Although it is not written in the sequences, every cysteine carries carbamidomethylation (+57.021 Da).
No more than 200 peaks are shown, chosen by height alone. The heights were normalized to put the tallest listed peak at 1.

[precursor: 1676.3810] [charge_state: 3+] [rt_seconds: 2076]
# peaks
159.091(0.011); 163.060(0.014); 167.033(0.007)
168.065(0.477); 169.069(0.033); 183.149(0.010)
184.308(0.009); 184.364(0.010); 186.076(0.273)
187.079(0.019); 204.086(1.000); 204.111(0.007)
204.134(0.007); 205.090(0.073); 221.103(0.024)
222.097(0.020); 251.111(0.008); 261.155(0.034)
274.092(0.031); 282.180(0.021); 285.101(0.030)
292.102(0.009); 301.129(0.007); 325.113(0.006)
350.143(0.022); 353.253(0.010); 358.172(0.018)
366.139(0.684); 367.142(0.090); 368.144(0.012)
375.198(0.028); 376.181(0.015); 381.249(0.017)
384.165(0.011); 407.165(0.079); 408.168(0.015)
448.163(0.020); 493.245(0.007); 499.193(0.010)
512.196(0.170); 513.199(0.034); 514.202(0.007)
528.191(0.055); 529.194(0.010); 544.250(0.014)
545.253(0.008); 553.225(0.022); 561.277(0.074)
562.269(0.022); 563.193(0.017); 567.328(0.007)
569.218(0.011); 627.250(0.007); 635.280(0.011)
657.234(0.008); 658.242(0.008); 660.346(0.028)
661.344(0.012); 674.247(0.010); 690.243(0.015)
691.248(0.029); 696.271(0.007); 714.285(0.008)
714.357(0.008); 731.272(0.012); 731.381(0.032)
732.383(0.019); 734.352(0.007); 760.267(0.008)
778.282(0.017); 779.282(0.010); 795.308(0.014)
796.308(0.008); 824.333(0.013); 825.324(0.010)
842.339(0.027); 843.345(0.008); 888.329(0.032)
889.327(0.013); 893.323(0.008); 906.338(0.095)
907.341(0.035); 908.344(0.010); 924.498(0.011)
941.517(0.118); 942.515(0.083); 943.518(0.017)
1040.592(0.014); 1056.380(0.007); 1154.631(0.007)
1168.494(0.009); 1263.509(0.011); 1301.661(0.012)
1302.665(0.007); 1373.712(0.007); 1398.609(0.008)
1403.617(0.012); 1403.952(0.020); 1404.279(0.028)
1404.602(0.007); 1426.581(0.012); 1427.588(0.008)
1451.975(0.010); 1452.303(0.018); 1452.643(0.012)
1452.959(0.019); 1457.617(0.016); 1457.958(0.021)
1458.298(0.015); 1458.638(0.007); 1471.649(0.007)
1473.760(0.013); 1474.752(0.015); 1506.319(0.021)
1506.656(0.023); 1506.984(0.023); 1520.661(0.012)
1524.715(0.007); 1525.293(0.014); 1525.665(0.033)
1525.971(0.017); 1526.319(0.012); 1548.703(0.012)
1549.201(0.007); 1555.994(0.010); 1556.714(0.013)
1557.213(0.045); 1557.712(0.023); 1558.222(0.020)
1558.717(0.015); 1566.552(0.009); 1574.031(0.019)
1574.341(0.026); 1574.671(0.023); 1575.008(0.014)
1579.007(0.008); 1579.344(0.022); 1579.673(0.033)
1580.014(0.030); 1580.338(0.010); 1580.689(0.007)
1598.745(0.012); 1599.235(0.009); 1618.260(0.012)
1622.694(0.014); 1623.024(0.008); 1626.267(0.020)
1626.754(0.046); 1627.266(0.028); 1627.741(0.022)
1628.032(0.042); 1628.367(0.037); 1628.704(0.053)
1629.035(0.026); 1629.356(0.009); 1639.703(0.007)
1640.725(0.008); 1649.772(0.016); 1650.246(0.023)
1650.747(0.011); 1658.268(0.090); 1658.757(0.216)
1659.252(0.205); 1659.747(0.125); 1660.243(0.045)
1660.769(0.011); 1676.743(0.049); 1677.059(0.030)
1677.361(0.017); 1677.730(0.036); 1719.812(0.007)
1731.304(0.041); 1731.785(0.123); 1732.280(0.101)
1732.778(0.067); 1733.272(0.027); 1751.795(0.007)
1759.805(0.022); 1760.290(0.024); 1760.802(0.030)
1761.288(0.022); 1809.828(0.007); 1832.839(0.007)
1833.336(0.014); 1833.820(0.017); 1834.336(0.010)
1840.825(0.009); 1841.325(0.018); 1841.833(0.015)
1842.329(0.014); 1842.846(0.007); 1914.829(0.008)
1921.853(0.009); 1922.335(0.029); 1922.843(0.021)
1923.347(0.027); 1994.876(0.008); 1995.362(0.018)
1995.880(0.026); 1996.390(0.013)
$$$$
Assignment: no peptide assigned
Neutral mass: 5026.121 Da

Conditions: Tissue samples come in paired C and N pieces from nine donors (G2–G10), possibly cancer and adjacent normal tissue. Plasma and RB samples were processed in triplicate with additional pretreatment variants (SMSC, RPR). Protease used: trypsin. Tandem mass spectra were obtained by HCD.